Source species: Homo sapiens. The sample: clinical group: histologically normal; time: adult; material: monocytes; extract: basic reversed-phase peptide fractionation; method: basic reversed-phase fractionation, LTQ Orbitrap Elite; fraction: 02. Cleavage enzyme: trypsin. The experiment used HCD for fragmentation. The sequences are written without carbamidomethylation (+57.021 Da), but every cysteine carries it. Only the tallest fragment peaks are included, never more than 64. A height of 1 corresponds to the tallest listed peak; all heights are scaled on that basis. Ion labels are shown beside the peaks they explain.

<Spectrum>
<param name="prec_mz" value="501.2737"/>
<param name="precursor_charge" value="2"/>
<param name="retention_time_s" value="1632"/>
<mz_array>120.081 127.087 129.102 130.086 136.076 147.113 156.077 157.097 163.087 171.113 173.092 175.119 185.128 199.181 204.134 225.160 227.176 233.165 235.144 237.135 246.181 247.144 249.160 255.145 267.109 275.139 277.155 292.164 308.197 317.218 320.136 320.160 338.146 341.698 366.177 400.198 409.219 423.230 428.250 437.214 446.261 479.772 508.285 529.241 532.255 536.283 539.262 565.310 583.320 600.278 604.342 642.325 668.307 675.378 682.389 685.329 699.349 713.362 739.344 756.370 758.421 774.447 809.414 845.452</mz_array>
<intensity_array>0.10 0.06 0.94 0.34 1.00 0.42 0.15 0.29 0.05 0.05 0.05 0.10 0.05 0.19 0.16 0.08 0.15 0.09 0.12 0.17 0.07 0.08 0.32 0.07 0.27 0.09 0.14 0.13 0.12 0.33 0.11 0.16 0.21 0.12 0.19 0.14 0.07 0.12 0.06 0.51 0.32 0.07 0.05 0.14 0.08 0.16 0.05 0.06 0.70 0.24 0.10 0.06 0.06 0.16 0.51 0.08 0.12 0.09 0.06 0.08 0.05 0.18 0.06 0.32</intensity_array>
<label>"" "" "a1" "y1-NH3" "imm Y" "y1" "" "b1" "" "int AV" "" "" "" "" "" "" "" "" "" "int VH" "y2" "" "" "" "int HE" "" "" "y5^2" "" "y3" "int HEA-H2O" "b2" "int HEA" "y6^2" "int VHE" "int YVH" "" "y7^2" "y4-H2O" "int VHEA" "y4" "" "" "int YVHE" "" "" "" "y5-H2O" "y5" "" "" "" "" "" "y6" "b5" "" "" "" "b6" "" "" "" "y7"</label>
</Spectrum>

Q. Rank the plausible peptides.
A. [Carbamyl]-LYVHEAVK, 99%

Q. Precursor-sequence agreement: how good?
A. The theoretical value, m/z 501.2744, yields a relative error of -1.3 ppm.

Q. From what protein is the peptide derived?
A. Plectin (PLEC, Q15149), residues 3544 to 3551.

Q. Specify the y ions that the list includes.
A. y1, y2, y3, y4, y5, y6 and y7.

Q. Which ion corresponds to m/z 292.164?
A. m/z 292.164: y5^2, the last 5 residues (HEAVK), charge 2+.